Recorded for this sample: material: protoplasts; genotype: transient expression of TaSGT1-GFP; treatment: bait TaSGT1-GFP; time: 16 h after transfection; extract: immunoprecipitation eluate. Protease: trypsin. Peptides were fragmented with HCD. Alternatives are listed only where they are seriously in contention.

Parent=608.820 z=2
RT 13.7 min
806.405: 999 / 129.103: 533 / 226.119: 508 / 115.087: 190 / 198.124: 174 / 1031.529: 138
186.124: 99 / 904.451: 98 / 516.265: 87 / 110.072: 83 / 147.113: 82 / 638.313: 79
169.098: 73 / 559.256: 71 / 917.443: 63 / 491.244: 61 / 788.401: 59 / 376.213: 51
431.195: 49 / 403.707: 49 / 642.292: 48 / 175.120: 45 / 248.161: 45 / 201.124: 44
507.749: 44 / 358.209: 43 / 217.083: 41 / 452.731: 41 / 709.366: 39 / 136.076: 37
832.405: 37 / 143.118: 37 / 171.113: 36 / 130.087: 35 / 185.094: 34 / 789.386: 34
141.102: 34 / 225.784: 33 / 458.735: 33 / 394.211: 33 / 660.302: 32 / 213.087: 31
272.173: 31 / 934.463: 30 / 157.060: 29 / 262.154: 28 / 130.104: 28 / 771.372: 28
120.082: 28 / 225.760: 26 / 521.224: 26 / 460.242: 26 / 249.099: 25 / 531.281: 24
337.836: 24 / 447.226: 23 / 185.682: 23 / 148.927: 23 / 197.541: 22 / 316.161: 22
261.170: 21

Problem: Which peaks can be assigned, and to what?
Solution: y1 at 147.113, y2 at 248.161, y4 at 491.244, y5 at 638.313, y7 at 806.405, y7²⁺ at 403.707, y8 at 934.463, y9²⁺ at 516.265, b2 at 186.124, y1-H2O at 129.103, y1-NH3 at 130.087, y3-H2O at 358.209, y7-H2O at 788.401, y7-NH3 at 789.386, y8-NH3 at 917.443, y8-H2O²⁺ at 458.735, y9-NH3²⁺ at 507.749, b2-NH3 at 169.098, b4-NH3 at 394.211, b7-NH3 at 709.366, internal-PQ-CO at 198.124, internal-PQ at 226.119, internal-PAFD at 431.195, internal-PAFDQ at 559.256, internal-PAFDQT at 660.302, immonium F at 120.082, y1-H2O iso1 at 130.104

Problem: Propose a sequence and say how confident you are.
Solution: GKPQPAFDQTK - 99%

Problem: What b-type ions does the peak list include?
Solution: b2.

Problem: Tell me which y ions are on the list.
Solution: y1, y2, y4, y5, y7, y8 and y9.

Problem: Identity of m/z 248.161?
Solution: The annotation at m/z 248.161 is y2, which stands for the last 2 residues (TK), charge 1+.

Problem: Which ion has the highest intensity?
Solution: m/z 806.405: y7, the last 7 residues (PAFDQTK), charge 1+.